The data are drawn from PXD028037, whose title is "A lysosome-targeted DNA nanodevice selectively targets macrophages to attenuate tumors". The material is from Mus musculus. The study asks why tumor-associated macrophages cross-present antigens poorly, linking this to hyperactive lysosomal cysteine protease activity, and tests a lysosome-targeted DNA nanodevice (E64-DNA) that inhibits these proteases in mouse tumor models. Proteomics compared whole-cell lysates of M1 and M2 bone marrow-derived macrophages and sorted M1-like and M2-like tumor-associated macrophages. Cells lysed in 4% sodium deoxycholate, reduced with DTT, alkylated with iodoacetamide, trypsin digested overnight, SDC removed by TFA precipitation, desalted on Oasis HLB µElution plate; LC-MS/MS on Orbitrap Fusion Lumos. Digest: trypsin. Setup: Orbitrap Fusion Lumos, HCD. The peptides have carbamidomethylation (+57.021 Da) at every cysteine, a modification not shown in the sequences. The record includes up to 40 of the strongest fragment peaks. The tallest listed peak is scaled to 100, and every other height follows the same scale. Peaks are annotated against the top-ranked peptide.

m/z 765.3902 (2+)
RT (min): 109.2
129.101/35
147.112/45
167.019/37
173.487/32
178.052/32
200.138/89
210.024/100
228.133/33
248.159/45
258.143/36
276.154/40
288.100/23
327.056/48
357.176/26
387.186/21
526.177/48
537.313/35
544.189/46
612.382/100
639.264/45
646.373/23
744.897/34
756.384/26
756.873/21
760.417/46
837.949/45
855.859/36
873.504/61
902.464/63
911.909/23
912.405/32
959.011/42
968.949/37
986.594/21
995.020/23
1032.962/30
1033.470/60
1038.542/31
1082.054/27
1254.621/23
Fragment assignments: y1 +K 147.112, y2 +E 276.154, y5 +KIE 646.373, y6 +N 760.417, y7 +L 873.504, y8 +L 986.594, y9++ +S 537.313, b5 544.189, b11 1254.621, y1-H2O 129.101, y2-H2O 258.143, y3-H2O 387.186, b5-H2O 526.177, b6-H2O 639.264, parent-H2O++ 756.384, parent-NH3++ 756.873
Best match: [-17.0265]-QETDSLLNKIEEK, confident
Elemental formula: C65H108N16O26
Monoisotopic mass: 1528.7621 Da
Mass error: +2.5 ppm
Share of listed intensity explained: 35%
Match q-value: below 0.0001
Organism: Mus musculus
Order not shown by the fragments: Q1-D4, K9-E11